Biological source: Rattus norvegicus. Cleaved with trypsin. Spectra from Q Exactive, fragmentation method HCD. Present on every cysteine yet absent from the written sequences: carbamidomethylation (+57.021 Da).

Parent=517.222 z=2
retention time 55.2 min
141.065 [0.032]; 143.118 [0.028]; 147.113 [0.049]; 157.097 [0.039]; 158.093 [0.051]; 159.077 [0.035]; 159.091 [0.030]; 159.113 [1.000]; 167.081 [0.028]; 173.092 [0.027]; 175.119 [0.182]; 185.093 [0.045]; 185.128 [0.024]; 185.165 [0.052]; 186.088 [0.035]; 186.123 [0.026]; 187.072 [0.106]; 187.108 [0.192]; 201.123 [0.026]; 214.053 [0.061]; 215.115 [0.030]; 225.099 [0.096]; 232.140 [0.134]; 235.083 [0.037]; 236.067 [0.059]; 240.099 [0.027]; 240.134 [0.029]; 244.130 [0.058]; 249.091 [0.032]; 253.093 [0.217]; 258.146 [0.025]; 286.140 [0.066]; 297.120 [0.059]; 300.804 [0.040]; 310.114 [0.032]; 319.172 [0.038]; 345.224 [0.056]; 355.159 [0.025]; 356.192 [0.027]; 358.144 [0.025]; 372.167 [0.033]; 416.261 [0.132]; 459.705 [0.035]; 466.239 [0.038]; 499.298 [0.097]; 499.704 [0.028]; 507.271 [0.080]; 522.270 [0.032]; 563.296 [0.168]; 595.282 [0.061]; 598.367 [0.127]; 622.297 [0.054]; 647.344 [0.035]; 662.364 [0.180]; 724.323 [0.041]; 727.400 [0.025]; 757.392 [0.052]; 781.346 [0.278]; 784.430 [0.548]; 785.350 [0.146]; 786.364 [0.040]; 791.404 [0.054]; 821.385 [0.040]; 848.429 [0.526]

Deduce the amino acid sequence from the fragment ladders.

The precursor sits at m/z 517.222 with charge 2+, so the neutral mass is 1032.429 Da.

For the y series, read from the C-terminus and start from water plus a proton (19.018):
y1 175.119: +156.101 = R
y2 232.140: +57.021 = G
y3 319.172: +87.032 = S
y4 466.239: +147.067 = F
y5 595.282: +129.043 = E
y6 724.323: +129.041 = E
y7 781.346: +57.023 = G
MH+ exceeds the last y ion by 252.09, corresponding to a gap that may be D + H (this step gives no order)

b ladder, read from the N-terminal end, beginning with a proton (1.007):
b2 253.093: +252.086 = a gap that may be D + H (this step gives no order)
b3 310.114: +57.021 = G

Result: <gap 252.086>GEEFSGR, incomplete where a mass is shown.

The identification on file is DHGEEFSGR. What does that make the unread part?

DH weighs 252.086, for the gap of 252.086.
Its calculated mass is 1032.426 Da, and the precursor gives 1032.429.

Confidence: near certain
Peak annotations:
mz,ion
158.093,y1-NH3
175.119,y1
215.115,y2-NH3
225.099,a2
232.140,y2
235.083,b2-H2O
253.093,b2
310.114,b3
319.172,y3
459.705,y8^2+
466.239,y4
595.282,y5
724.323,y6
781.346,y7